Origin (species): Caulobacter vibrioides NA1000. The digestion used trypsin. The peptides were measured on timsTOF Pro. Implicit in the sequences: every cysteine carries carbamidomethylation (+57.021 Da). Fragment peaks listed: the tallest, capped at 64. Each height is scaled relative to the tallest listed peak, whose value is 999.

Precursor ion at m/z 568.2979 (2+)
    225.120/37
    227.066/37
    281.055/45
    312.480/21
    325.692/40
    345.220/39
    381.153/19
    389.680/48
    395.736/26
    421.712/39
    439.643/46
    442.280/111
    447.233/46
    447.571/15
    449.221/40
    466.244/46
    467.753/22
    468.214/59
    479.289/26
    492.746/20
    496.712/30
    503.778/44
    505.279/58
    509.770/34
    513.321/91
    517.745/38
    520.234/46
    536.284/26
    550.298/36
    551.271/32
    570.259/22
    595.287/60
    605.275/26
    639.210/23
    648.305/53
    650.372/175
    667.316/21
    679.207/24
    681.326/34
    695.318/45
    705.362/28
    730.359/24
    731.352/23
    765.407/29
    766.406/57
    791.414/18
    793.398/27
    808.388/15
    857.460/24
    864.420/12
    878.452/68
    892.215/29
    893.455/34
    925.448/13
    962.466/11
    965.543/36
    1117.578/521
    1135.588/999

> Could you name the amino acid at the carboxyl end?
Arginine, i.e. R.

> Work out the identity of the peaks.
  345.220 y3
  442.280 y4
  513.321 y5
  650.372 y6
  325.692 y6^2
  765.407 y7
  893.455 y8
  447.233 y8^2
  503.778 y9^2
  225.120 b2-H2O
  468.214 b4-H2O
  605.275 b5-H2O
  1135.588 parent

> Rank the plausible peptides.
ELQDHAPAVR
Confidence: almost certain, 99%

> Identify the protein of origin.
DNA-binding transcriptional regulator NtrC (ntrC, A0A0H3C8A1), residues 378 to 387.